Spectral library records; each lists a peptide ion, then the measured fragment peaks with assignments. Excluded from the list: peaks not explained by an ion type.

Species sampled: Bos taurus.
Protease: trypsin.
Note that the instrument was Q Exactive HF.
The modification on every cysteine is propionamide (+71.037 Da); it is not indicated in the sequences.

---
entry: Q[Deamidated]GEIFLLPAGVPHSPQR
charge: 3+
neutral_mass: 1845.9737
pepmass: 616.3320
mz_array: [175.1199, 187.0714, 226.1198, 298.1060, 300.1547, 316.1149, 325.1884, 361.1920, 374.2450, 400.2307, 487.2615, 523.2806, 579.8264, 624.3331, 689.3481, 721.3730, 877.4659, 1045.5518]
intensity_array: [24, 19, 22, 9, 8, 25, 28, 17, 7, 9, 14, 64, 21, 11, 8, 100, 13, 39]
assignment: ["y1", "b2", "int PAG", "b3-H2O", "int GEI", "b3", "int PAGV", "y6 2+", "int IFL", "y3", "y4", "y10 2+", "y11 2+", "y5", "b6", "y6", "y8", "y10"]
Estimated confidence: near certain